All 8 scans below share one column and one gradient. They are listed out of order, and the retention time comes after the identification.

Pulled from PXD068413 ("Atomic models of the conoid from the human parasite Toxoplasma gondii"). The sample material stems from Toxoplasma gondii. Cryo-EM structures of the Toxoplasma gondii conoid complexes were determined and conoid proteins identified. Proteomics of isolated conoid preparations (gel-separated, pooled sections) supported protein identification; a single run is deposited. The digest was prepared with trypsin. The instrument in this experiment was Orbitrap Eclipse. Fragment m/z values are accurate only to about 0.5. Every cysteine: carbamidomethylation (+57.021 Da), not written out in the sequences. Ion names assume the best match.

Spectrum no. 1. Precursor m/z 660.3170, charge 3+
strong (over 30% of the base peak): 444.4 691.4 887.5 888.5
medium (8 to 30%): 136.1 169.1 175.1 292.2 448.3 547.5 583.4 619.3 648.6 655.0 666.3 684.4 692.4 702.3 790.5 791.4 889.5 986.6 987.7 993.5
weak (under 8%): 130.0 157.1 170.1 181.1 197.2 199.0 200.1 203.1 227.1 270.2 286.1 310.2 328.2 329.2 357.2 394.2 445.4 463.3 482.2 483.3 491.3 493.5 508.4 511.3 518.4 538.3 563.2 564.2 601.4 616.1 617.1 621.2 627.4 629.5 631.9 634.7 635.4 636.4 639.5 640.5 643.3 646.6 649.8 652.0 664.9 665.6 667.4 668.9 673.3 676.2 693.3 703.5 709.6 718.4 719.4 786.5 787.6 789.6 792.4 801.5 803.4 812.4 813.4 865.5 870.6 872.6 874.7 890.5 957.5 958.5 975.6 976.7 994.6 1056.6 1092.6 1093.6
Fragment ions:
y4: 448.3
y7 +GAD: 691.4
y8 +V: 790.5
y9 +P: 887.5
y9^2: 444.4
y10 +V: 986.6
y12^2 +YQ: 639.5
b2 +TT: 203.1
b7: 702.3
b8 +Y: 865.5
b9 +Q: 993.5
b10 +V: 1092.6
b7-H2O: 684.4
y1 or a2: 175.1
immonium Y: 136.1
y7 13C: 692.4
b7 13C: 703.5
y9 13C: 888.5
y10 13C: 987.7
b9 13C: 994.6
b10 13C: 1093.6
Best candidate: TTTAPTEYQVPVGADASDR
Certainty: 0.99
RT: 47.9 min

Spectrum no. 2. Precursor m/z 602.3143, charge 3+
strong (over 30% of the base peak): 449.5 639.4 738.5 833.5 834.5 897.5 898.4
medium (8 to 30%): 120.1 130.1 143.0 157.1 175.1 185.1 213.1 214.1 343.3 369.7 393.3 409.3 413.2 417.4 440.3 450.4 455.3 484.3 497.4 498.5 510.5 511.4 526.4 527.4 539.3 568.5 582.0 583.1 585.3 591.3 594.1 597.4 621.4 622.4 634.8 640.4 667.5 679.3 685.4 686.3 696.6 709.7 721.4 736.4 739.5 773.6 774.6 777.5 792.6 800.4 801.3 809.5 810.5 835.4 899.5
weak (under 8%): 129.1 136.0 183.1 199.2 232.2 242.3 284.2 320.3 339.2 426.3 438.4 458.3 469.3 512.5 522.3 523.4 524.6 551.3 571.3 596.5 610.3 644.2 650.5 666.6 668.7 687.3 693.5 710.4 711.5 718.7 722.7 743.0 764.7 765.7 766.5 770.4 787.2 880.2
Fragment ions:
y1 +R: 175.1
y3 +AM[+15.9949]: 393.3
y4 +E: 522.3
y5 +Y: 685.4
y5^2: 343.3
y6 +D: 800.4
y7 +P: 897.5
y7^2: 449.5
b5: 413.2
b6 +L: 526.4
b7 +L: 639.4
b8 +V: 738.5
b9 +A: 809.5
b6 13C: 527.4
y5 13C: 686.3
b8 13C: 739.5
y7 13C: 898.4
Best candidate: AAAAQLLVAVPDYEAM[+15.9949]R
Certainty: 0.99
RT: 75.2 min

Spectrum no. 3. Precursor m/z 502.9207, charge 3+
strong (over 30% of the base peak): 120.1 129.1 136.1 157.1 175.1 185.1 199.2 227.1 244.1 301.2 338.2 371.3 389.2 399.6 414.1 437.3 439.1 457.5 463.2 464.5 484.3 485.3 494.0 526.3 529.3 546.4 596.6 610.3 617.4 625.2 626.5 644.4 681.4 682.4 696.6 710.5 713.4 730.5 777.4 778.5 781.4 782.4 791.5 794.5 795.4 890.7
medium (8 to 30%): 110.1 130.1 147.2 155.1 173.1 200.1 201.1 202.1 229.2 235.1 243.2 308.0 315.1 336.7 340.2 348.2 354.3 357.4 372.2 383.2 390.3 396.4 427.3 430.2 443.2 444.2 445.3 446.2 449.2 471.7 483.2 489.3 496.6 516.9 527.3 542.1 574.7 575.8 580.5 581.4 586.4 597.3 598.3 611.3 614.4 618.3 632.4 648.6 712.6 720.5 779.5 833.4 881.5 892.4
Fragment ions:
y1 +K: 147.2
y4 +GSG: 348.2
y5 +D: 463.2
y6 +M[+15.9949]: 610.3
y7 +A: 681.4
y8 +L: 794.5
b2 +LS: 201.1
b3 +N: 315.1
b6 +EGL: 614.4
b7 +V: 713.4
b7^2: 357.4
b8^2 +L: 414.1
b11^2 +AM[+15.9949]D: 580.5
y5-H2O: 445.3
b5-H2O: 483.2
y6 13C: 611.3
y7 13C: 682.4
y8 13C: 795.4
Best candidate: LSNEGLVLAM[+15.9949]DGSGK
Certainty: 0.99
RT: 45.3 min

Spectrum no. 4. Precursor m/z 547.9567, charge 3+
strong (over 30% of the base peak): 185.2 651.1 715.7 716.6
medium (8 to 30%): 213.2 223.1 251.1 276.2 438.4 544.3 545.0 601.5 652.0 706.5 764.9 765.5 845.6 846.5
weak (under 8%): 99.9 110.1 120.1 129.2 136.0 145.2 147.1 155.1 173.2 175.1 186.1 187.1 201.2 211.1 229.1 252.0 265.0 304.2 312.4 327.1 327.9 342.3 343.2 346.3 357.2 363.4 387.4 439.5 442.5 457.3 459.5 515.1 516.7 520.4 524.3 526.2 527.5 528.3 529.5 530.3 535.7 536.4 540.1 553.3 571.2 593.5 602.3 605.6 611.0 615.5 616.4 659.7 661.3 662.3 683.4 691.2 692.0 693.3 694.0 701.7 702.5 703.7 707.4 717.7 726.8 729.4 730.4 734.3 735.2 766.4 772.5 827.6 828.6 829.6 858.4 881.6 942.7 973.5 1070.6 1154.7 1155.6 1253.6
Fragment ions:
y1 +R: 175.1
y2 +T: 276.2
y7^2: 438.4
y9^2 +PD: 544.3
y10^2 +N: 601.5
y11^2 +V: 651.1
y12^2 +E: 715.7
y13^2 +V: 764.9
b2 +IV: 213.2
b3 +E: 342.3
y12-H2O^2: 706.5
a2: 185.2
Best candidate: IVEVNPDTNRVETR
Certainty: 0.99
RT: 26.4 min

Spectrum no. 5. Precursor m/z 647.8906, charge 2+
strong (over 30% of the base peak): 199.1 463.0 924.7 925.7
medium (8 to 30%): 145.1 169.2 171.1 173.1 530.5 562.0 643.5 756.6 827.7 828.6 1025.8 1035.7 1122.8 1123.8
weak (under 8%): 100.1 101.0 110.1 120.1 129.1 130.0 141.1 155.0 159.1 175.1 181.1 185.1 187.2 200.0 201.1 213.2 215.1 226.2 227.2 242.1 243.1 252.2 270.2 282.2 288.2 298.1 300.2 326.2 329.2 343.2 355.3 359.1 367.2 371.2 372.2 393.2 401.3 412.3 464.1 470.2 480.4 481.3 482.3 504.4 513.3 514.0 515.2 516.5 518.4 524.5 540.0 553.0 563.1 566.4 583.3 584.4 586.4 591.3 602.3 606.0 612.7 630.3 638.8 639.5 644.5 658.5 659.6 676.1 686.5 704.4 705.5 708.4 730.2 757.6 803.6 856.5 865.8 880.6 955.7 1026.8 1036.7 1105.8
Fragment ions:
y2 +LR: 288.2
y4 +EI: 530.5
y5 +L: 643.5
y6 +I: 756.6
y7 +A: 827.7
y8 +P: 924.7
y8^2: 463.0
y9 +T: 1025.8
y10 +P: 1122.8
y10^2: 562.0
b2 +AT: 173.1
b3 +P: 270.2
b4 +T: 371.2
y10-NH3: 1105.8
b3-H2O: 252.2
a2: 145.1
y5 13C: 644.5
y6 13C: 757.6
y8 13C: 925.7
y9 13C: 1026.8
y10 13C: 1123.8
Best candidate: ATPTPAILEILR
Certainty: 0.99
RT: 85.5 min

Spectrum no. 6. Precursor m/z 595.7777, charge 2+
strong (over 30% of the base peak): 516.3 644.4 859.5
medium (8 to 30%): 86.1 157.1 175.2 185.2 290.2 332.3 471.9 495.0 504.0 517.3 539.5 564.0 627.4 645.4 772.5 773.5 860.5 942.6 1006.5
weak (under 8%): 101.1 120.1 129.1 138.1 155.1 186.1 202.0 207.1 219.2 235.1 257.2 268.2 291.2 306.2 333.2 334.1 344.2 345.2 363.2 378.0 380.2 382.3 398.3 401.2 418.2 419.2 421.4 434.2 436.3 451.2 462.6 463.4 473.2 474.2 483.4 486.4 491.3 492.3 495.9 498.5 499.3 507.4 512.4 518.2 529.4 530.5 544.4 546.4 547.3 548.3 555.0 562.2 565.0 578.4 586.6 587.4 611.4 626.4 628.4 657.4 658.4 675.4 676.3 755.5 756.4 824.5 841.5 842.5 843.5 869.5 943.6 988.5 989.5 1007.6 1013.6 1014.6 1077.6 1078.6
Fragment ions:
y1 +R: 175.2
y2 +D: 290.2
y4 +PE: 516.3
y5 +Q: 644.4
y7 +SQ: 859.5
y8 +M[+15.9949]: 1006.5
y8^2: 504.0
y9 +A: 1077.6
y9^2: 539.5
b2 +LA: 185.2
b3 +M[+15.9949]: 332.3
b5 +SQ: 547.3
b6 +Q: 675.4
y4-NH3: 499.3
y5-H2O: 626.4
y5-NH3: 627.4
y7-H2O: 841.5
y7-NH3: 842.5
y8-H2O^2: 495.0
b5-H2O: 529.4
b6-H2O: 657.4
b6-NH3: 658.4
y1-H2O or a2: 157.1
y6 or b7: 772.5
y4 13C: 517.3
b5 13C: 548.3
y5-NH3 13C: 628.4
y5 13C: 645.4
b6 13C: 676.3
y7-NH3 13C: 843.5
y7 13C: 860.5
y8 13C: 1007.6
y9 13C: 1078.6
Best candidate: LAM[+15.9949]SQQPEDR
Certainty: 0.99
RT: 12.2 min

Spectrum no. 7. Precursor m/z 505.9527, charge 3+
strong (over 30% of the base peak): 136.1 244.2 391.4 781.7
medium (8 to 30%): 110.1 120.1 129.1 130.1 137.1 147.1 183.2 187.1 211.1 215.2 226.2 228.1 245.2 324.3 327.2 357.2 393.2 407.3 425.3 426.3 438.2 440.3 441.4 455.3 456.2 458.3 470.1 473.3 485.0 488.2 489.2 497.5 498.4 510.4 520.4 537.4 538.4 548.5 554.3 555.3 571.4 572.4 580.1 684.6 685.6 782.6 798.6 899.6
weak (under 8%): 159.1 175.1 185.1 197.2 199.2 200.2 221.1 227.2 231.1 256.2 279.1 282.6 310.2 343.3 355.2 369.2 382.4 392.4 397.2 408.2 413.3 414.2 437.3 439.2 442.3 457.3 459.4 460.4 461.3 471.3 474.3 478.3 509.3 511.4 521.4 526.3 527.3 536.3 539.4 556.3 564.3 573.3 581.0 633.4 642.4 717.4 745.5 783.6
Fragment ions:
y1 +K: 147.1
y2 +P: 244.2
y3 +L: 357.2
y4 +T: 458.3
y5 +I: 571.4
y6 +L: 684.6
y7 +P: 781.7
y7^2: 391.4
b6: 572.4
y1-H2O: 129.1
y2-H2O: 226.2
b4-NH3: 355.2
b5-H2O: 455.3
b6-H2O: 554.3
immonium Y: 136.1
y4 13C: 459.4
b6 13C: 573.3
y7 13C: 782.6
Best candidate: QADGTVYPLITLPK
Certainty: 0.99
RT: 77.1 min

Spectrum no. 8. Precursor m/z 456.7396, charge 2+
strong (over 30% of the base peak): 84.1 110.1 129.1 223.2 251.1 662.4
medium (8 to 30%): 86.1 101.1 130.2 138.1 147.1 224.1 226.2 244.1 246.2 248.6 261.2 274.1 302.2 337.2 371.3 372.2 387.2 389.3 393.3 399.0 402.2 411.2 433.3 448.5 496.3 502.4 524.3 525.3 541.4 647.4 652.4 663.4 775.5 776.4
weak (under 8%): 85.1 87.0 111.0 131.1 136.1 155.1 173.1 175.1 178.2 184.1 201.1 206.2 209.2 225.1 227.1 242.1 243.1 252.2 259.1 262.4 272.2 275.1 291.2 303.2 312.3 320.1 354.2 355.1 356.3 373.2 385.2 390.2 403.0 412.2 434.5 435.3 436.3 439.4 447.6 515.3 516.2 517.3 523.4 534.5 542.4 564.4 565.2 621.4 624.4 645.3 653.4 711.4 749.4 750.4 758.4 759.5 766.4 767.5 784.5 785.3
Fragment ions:
y1 +K: 147.1
y2 +N: 261.2
y3 +Q: 389.3
y4 +I: 502.4
y5 +C: 662.4
y6 +L: 775.5
b2 +HL: 251.1
b3 +C: 411.2
b4 +I: 524.3
b5 +Q: 652.4
b6 +N: 766.4
y1-H2O: 129.1
y2-NH3: 244.1
y3-H2O: 371.3
y5-NH3: 645.3
y6-NH3: 758.4
b3-H2O: 393.3
b6-NH3: 749.4
a2: 223.2
a4: 496.3
immonium L/I: 86.1
y3 13C: 390.2
b3 13C: 412.2
b4 13C: 525.3
y5 13C: 663.4
y6 13C: 776.4
Best candidate: HLCIQNK
Certainty: 0.99
RT: 13.3 min